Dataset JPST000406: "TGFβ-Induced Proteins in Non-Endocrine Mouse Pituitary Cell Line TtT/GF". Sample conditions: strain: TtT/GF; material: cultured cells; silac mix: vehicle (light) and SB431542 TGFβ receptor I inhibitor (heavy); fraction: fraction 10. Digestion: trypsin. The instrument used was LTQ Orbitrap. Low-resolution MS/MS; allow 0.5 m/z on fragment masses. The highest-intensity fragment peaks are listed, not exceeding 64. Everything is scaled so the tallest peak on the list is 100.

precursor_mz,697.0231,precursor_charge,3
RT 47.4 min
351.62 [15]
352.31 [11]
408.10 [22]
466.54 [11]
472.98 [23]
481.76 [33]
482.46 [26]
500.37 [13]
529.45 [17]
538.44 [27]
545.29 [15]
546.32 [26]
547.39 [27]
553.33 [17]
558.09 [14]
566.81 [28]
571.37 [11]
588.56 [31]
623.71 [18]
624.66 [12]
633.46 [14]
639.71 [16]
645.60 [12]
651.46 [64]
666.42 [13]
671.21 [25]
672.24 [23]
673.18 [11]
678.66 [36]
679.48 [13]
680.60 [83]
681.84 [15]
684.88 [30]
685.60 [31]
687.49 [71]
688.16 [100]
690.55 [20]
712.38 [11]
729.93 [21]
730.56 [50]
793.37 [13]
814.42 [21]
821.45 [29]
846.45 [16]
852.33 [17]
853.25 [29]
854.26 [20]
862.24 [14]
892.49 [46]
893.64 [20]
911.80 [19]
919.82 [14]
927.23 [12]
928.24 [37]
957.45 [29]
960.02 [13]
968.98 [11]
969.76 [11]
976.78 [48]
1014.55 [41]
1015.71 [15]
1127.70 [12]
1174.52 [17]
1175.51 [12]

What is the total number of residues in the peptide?
18 amino acid residues.

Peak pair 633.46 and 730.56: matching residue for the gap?
Observed difference: 97.10. Matching residue: proline (P). Residue mass: 97.05.

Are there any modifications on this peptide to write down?
Yep: a heavy SILAC label on K18.

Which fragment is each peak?
633.46 [y5]; 730.56 [y6 +P]; 957.45 [y8 +NL]; 1014.55 [y9 +G]; 1127.70 [y10 +I]; 928.24 [y16 2+]; 976.78 [y17 2+ +P]; 651.46 [y17 3+]; 351.62 [b6 2+]; 481.76 [b8 2+ +LF]; 538.44 [b9 2+ +I]; 566.81 [b10 2+ +G]; 623.71 [b11 2+ +N]; 680.60 [b12 2+ +L]; 911.80 [b16 2+]; 968.98 [b17 2+ +D]; 712.38 [y6-H2O]; 529.45 [b9-H2O 2+]; 1015.71 [y9 M+1]

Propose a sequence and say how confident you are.
HPDSHQLFIGNLPHEVDK[+6.0201]
Estimated confidence: 0.99

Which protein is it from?
Ras GTPase-activating protein-binding protein 1 (G3bp1, P97855), residues 334 to 351.

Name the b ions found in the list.
b6, b8, b9, b10, b11, b12, b16 and b17.

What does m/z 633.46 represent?
You are looking at y5 at m/z 633.46, which corresponds to the last 5 residues (HEVDK), charge 1+.

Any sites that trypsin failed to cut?
Zero.